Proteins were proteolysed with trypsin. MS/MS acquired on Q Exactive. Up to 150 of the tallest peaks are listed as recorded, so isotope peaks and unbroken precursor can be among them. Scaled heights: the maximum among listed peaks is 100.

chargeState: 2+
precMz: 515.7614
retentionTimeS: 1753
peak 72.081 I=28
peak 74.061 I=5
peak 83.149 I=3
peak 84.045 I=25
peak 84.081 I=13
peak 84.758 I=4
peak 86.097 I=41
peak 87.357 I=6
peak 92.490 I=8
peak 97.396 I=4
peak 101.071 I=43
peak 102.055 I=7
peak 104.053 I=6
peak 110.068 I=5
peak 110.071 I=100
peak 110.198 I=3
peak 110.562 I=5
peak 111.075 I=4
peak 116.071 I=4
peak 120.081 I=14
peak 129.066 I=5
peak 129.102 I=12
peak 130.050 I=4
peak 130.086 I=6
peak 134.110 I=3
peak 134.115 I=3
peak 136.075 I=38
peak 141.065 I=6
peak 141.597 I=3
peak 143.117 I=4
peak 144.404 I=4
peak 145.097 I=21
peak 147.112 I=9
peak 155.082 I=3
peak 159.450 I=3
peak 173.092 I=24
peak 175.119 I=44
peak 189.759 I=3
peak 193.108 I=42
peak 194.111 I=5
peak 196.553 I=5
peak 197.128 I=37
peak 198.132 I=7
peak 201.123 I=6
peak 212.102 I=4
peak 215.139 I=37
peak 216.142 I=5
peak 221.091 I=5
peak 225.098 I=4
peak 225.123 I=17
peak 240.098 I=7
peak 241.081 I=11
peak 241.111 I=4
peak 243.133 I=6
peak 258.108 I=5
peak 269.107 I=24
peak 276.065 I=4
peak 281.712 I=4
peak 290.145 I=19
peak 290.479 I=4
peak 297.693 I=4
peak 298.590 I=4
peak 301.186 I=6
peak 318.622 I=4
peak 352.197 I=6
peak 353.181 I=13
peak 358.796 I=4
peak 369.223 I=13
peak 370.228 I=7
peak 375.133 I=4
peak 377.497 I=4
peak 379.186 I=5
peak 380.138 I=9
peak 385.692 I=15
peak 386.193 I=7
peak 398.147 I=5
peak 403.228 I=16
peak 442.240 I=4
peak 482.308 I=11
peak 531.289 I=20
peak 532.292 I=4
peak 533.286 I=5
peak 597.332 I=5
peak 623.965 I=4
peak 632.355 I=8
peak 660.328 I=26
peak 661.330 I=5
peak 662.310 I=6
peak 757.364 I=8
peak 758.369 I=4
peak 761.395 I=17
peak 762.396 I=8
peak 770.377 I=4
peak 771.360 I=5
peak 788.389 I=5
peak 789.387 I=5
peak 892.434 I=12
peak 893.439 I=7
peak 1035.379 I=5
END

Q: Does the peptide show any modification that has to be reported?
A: The answer is no.

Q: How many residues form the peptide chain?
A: 8 residues in total.

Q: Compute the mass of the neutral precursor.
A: That works out to 1029.508 Da: (m/z − 1.00728) × 2.

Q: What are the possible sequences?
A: ELQEQLDR (high, 99%)

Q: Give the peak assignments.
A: 84.045 imm. E-H2O, 86.097 imm. L/I, 101.071 imm. Q, 102.055 a1, 175.119 y1, 215.139 a2, 216.142 a2 M+1, 225.123 b2-H2O, 243.133 b2, 290.145 y2, 353.181 b3-H2O, 385.692 y6-H2O^2, 386.193 y6-H2O^2 M+1, 403.228 y3, 531.289 y4, 532.292 y4 M+1, 660.328 y5, 661.330 y5 M+1, 770.377 y6-H2O, 771.360 y6-NH3, 788.389 y6, 789.387 y6 M+1
Probably mixed in: TAVC[+57.0215]DIPPR/2 at m/z 514.76, with 173.092 b2, 369.223 y3, 482.308 y4, 597.332 y5, 757.364 y6